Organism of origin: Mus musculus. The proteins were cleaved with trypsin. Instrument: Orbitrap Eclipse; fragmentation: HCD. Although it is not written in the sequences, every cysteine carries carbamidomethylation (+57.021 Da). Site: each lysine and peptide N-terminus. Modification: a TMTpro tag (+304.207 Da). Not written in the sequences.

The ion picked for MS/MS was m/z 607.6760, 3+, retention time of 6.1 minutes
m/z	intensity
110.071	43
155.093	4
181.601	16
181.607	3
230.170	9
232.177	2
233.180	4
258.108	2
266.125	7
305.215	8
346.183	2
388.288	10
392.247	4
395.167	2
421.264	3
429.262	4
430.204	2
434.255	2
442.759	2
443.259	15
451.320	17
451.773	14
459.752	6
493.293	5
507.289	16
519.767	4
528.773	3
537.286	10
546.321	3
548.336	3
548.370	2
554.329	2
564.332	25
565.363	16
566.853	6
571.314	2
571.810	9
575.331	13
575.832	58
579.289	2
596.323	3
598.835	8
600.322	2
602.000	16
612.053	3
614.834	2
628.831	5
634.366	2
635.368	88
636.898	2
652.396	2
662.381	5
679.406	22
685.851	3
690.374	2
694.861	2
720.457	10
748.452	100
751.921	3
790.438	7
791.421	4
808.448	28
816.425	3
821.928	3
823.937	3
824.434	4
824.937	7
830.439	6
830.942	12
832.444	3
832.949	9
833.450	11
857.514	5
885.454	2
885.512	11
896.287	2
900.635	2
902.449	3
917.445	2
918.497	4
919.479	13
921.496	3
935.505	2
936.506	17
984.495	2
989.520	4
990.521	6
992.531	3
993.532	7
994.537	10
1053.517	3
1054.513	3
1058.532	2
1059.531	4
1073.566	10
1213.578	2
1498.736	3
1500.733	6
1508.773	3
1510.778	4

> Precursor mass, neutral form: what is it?
A neutral mass of 1820.006 Da follows from (m/z − 1.00728) × 3.

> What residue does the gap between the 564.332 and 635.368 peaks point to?
Subtraction gives 71.036, which matches the residue mass of alanine (A) (71.037).

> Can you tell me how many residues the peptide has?
Its length is 11 residues.

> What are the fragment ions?
y1 +K	451.320
y2 +N	565.363
y3 +N	679.406
y4 +E	808.448
y5 +Q	936.506
y6 +H	1073.566
y6 2+	537.286
b1 +S	392.247
b2 +T	493.293
b3 +A	564.332
b4 +A	635.368
b5 +L	748.452
b6 +H	885.512
b6 2+	443.259
b7 2+ +Q	507.289
b8 2+ +E	571.810
b9 2+ +N	628.831
b10 2+ +N	685.851
y2-NH3	548.336
y3-NH3	662.381
y4-H2O	790.438
y4-NH3	791.421
y5-H2O	918.497
y5-NH3	919.479
y5-H2O 2+	459.752
y6-NH3 2+	528.773
b3-H2O	546.321
b6-H2O 2+	434.255
a5	720.457
a6	857.514
precursor-NH3 3+	602.000
int QE	258.108
int HQ	266.125
int HQE	395.167
H immonium	110.071
cleaved tag	305.215

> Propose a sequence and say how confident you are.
{"STAALHQENNK": 0.99}

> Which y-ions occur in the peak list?
y1, y2, y3, y4, y5 and y6.